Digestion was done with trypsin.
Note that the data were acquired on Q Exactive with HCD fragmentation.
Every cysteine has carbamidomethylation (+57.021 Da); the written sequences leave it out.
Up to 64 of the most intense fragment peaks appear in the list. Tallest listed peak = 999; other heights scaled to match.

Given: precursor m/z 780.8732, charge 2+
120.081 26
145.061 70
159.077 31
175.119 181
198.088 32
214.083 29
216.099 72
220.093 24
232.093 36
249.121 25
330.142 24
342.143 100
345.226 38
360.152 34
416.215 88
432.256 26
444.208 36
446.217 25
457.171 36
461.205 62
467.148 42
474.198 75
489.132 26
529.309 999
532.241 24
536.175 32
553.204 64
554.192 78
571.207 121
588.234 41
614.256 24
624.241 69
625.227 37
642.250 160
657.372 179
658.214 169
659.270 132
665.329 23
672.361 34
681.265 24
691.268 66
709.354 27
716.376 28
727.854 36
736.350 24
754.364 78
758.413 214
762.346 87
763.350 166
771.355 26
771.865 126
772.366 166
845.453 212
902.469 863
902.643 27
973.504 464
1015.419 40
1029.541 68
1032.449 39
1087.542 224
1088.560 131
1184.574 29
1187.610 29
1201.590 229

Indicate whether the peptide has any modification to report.
No modifications to list.

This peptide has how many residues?
Length: 16 residues.

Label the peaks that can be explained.
175.119: y1+ +R, 345.226: y3+ +GI, 432.256: y4+ +S, 529.309: y5+ +P, 657.372: y6+ +Q, 758.413: y7+ +T, 845.453: y8+ +S, 902.469: y9+ +G, 973.504: y10+ +A, 1087.542: y11+ +N, 1201.590: y12+ +N, 665.329: y13++ +Q, 145.061: b2+ +SG, 232.093: b3+ +S, 360.152: b4+ +Q, 474.198: b5+ +N, 588.234: b6+ +N, 659.270: b7+ +A, 1032.449: b11+, 1184.574: y12-NH3+, 214.083: b3-H2O+, 342.143: b4-H2O+, 457.171: b5-NH3+, 571.207: b6-NH3+, 642.250: b7-NH3+, 1015.419: b11-NH3+, 771.865: parent-H2O++, 772.366: parent-NH3++, 198.088: int(SQ-H2O), 216.099: int(SQ), 330.142: int(SQN)

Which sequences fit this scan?
SGSQNNAGSTQPSGIR
Probability correct: 99%

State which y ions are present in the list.
y1, y3, y4, y5, y6, y7, y8, y9, y10, y11, y12 and y13.

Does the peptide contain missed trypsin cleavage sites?
No.

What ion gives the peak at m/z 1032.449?
The ion b11+ gives the peak at m/z 1032.449; it corresponds to the first 11 residues (SGSQNNAGSTQ), charge 1+.